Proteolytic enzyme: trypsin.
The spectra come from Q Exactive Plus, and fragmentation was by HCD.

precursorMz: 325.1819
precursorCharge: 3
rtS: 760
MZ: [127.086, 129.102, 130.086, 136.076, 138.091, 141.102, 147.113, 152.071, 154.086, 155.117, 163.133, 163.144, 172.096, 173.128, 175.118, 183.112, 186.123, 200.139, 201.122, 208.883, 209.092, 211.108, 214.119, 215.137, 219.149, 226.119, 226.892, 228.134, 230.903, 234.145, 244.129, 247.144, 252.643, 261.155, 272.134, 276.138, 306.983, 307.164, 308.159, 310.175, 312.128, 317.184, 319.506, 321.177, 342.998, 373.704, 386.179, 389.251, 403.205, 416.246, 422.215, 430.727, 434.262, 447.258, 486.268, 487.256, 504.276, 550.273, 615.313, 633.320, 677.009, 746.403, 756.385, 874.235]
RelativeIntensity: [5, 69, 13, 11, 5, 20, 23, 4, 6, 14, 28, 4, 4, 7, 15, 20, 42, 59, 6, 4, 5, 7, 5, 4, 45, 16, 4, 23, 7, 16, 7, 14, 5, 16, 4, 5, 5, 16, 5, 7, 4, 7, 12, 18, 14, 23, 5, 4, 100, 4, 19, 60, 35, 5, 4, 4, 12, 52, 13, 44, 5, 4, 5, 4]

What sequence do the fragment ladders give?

Precursor m/z 325.1819 at 3+ works out to 972.524 Da neutral mass.

The y series is read from the C-terminus and starts from water plus a proton (19.018):
y1 147.113: +128.095 = K
y2 261.155: +114.042 = N
y3 389.251: +128.096 = K
y4 504.276: +115.025 = D
y5 633.320: +129.044 = E
y6 746.403: +113.083 = L/I
Between the last y ion and the whole peptide (MH+): 227.13 = a gap (could be A + R, or L/I + N, or Q + V, in either order)

Putting the steps together: <gap 227.13>LEDKNK. This is not a full sequence. Leu and Ile weigh the same, so both are written L.

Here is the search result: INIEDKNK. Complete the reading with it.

Gap 227.13 -> IN (227.127)
The peptide's calculated mass is 972.524 Da.

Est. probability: 0.99
Peak assignments:
129.10: y1-18
130.09: y1-17
147.11: y1
200.14: a2
211.11: b2-17
228.13: b2
244.13: y2-17
252.64: y4^2
261.16: y2
308.16: y5-18^2
319.51: p-17^3
373.70: y6^2
389.25: y3
422.22: y7-17^2
430.73: y7^2
486.27: y4-18
487.26: y4-17
504.28: y4
615.31: y5-18
633.32: y5
746.40: y6